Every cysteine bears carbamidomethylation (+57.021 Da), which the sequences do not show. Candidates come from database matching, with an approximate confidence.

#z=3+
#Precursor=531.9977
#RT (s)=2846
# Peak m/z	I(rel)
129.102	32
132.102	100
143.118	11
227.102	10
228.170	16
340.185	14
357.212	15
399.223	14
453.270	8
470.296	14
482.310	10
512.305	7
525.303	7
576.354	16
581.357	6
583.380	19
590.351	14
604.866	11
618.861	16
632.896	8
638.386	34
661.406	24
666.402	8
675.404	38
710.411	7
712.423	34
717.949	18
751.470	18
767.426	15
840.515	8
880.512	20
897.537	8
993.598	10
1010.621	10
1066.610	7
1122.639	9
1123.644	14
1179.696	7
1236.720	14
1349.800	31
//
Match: VKELLEKPEILGII (confidence 95%)
Modified residues: none | Molecular formula: C75H132N16O21 | Calculated mass: 1592.9753 Da | Mass error: -2.5 ppm | Bond coverage: 10 of 13 | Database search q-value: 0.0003 | Neutral mass: 1592.971 Da
Fragment annotation: 132.102 [y1], 228.170 [b2], 357.212 [b3], 470.296 [b4], 583.380 [b5], 712.423 [b6], 840.515 [b7], 1066.610 [b9], 1179.696 [b10], 590.351 [b10 2+], 1349.800 [b12], 675.404 [b12 2+], 993.598 [y9-H2O], 340.185 [b3-NH3], 453.270 [b4-NH3], 638.386 [b11-NH3 2+], 666.402 [b12-H2O 2+], 227.102 [internal PE]

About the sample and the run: The proteins underwent trypsin digestion. MS2 spectra: HCD, acquired on LTQ Orbitrap Elite.